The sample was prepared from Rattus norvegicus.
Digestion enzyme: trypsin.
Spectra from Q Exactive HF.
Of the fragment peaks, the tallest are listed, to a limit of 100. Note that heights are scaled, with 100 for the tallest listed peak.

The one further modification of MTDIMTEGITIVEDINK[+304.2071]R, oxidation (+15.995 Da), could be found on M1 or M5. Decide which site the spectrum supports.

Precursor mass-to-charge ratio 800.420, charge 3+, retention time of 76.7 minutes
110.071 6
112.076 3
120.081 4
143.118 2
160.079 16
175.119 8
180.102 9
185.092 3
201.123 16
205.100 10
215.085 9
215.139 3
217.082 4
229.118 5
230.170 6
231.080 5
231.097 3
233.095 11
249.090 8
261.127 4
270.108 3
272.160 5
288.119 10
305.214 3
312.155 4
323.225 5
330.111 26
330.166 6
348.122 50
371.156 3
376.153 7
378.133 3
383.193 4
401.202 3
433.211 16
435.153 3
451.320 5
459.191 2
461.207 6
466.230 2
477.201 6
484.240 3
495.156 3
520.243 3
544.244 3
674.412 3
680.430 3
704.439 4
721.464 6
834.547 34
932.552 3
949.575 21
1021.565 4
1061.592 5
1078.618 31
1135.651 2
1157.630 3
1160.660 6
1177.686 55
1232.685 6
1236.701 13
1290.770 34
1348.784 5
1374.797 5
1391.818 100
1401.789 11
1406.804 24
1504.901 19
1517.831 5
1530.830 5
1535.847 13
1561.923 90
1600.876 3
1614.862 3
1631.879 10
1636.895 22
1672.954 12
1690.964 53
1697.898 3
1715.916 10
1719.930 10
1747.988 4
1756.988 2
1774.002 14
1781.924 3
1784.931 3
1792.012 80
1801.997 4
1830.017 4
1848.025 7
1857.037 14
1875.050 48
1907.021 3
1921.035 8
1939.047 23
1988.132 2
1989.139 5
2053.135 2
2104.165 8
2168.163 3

b2 at 233.095, b3 at 348.122 and y14 at 1939.047 will fit M5 but will not fit M1. Result: site M5, MTDIM[+15.9949]TEGITIVEDINK[+304.2071]R.

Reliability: 99%
Assigned peaks: 175.119: y1; 721.464: y3; 834.547: y4; 949.575: y5; 1078.618: y6; 1177.686: y7; 1290.770: y8; 1391.818: y9; 1504.901: y10; 1561.923: y11; 1690.964: y12; 1792.012: y13; 1939.047: y14; 233.095: b2; 348.122: b3; 461.207: b4; 704.439: y3-NH3; 932.552: y5-NH3; 1061.592: y6-NH3; 1160.660: y7-NH3; 1374.797: y9-NH3; 1672.954: y12-H2O; 1774.002: y13-H2O; 1875.050: y14-CH4SO; 1921.035: y14-H2O; 1988.132: y15-CH4SO; 215.085: b2-H2O; 330.111: b3-H2O; 544.244: b5-CH4SO; 205.100: a2; 433.211: a4; 201.123: int DI-CO; 215.139: int IT; 217.082: int TD; 229.118: int DI; 231.080: int M[+15.9949]T-H2O; 231.097: int TE; 249.090: int M[+15.9949]T; 261.127: int IM[+15.9949]; 270.108: int TEG-H2O; 272.160: int GIT; 288.119: int TEG; 312.155: int TDI-H2O; 330.166: int TDI; 376.153: int DIM[+15.9949]; 378.133: int M[+15.9949]TE; 401.202: int TEGI; 435.153: int M[+15.9949]TEG; 477.201: int TDIM[+15.9949]; 305.214: cleaved tag; 1989.139: y15-CH4SO isotope